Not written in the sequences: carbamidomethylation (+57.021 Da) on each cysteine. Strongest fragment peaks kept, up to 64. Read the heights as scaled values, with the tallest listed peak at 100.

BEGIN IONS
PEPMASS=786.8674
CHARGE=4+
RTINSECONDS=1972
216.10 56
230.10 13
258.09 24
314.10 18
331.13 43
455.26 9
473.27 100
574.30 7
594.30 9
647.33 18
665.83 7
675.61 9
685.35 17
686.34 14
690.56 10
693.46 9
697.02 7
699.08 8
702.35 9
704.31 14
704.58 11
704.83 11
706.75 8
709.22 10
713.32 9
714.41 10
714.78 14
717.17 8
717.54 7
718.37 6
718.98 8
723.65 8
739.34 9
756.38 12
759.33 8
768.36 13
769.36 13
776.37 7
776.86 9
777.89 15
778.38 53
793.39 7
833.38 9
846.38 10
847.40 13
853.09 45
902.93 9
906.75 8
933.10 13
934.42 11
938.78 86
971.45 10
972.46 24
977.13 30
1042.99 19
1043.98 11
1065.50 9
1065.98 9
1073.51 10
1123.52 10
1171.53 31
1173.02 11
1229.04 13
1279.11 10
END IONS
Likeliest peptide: SQDPCPPSRSEVLSQSSDSKSEAPDPTQK (prob. 0.90)
Mass error: +2.9 ppm; Bonds covered: 10 of 28; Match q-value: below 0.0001; Observed mass: 3143.440 Da
Identified fragments: 473.27 y4; 938.78 y26+++; 216.10 b2; 853.09 y24+++; 331.13 b3; 977.13 y27+++; 258.09 PC internal; 972.46 y9; 314.10 b3-NH3; 685.35 y6; 230.10 PC-CO internal; 756.38 y7; 1279.11 y24++; 846.38 y16++; 594.30 y11++; 902.93 y17++; 455.26 y4-H2O

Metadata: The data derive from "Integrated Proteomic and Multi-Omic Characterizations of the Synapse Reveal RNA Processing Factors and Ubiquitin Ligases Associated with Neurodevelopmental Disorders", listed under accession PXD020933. Organisms in this study: Homo sapiens and Mus musculus. The sample: strain: hiPSC-derived induced neurons; material: induced neurons; time: 3 weeks; extract: postsynaptic density fraction. Enzymatic digestion was performed using trypsin. The mass spectrometer used was Q Exactive, with HCD as the fragmentation method.